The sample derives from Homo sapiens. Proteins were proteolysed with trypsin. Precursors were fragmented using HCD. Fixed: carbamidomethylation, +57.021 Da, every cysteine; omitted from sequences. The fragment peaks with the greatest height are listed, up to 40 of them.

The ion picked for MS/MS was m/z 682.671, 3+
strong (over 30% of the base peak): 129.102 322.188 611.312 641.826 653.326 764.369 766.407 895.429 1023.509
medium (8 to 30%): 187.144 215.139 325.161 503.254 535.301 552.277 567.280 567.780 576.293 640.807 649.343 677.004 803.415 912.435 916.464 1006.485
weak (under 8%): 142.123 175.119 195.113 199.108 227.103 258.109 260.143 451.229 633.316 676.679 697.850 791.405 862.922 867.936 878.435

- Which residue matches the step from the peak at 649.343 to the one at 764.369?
  Gap 115.026: aspartate (D), residue mass 115.027.

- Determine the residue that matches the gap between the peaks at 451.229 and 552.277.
  The gap equals 101.048 and corresponds to threonine (T), which has a residue mass of 101.048.

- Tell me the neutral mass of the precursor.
  Take the m/z, subtract 1.00728, multiply what remains by 3, and you get 2044.991 Da.

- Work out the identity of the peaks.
  175.119: y1 | 187.144: internal LT-CO | 215.139: internal LT | 258.109: internal QE | 260.143: internal MK | 322.188: y2 | 325.161: b3 | 451.229: y3 | 503.254: b9-H2O++ | 535.301: b5 | 552.277: y4 | 567.280: b10-H2O++ | 567.780: b10-NH3++ | 576.293: b10++ | 633.316: y10-NH3++ | 640.807: b11++ | 641.826: y10++ | 649.343: b6 | 653.326: y5 | 676.679: parent-H2O+++ | 677.004: parent-NH3+++ | 764.369: b7 | 766.407: y6 | 862.922: b15++ | 878.435: y7-NH3 | 1006.485: b9-NH3 | 1023.509: b9

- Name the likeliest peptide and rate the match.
  (-17.03)-QGRPLNDMKQELTTEFR (99%)

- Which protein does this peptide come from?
  Interferon epsilon (IFNE, Q86WN2), residues 189 to 205.

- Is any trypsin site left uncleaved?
  After K9; 1 in total.

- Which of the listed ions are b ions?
  b3, b5, b6, b7, b9, b10, b11 and b15.

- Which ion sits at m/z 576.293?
  The ion at m/z 576.293 is b10++, corresponding to the first 10 residues (QGRPLNDMKQ), charge 2+.